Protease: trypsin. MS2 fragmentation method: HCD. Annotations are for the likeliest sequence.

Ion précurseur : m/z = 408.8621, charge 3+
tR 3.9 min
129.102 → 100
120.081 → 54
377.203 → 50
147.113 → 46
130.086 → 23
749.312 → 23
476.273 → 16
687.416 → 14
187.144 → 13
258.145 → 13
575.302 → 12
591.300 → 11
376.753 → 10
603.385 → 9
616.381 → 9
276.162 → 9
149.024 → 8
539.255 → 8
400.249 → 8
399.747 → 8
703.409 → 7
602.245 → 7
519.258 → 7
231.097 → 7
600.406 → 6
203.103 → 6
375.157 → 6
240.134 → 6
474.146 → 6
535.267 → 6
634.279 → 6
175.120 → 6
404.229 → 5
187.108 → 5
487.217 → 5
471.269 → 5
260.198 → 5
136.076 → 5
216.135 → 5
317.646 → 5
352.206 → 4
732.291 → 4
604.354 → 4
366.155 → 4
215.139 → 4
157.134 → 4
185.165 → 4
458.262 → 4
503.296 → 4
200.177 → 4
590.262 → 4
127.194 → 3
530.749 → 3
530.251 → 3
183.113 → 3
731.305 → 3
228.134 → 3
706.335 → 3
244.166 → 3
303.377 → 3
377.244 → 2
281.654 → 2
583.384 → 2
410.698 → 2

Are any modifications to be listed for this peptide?
No, none to report.

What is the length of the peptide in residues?
It has 10 residues.

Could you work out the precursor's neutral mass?
Taking the proton mass 1.00728 off the m/z and then multiplying by 3 gives 1223.564 Da.

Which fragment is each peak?
147.11 [y1 +K], 377.20 [y3 +TE], 476.27 [y4 +V], 591.30 [y5 +D], 706.34 [y6 +D], 539.26 [y9++ +KQD], 404.23 [b3 +FKQ], 519.26 [b4 +D], 634.28 [b5 +D], 317.65 [b5++], 749.31 [b6 +D], 375.16 [b6++], 129.10 [y1-H2O], 130.09 [y1-NH3], 258.15 [y2-H2O], 458.26 [y4-H2O], 530.25 [y9-H2O++], 530.75 [y9-NH3++], 731.31 [b6-H2O], 732.29 [b6-NH3], 366.16 [b6-H2O++], 203.10 [TE-CO internal], 231.10 [TE internal], 474.15 [QDDD internal], 487.22 [KQDD internal], 120.08 [F immonium]

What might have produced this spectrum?
FKQDDDVTEK
Confidence in the match: 99%
Close rivals: -

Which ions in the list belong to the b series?
b3, b4, b5 and b6.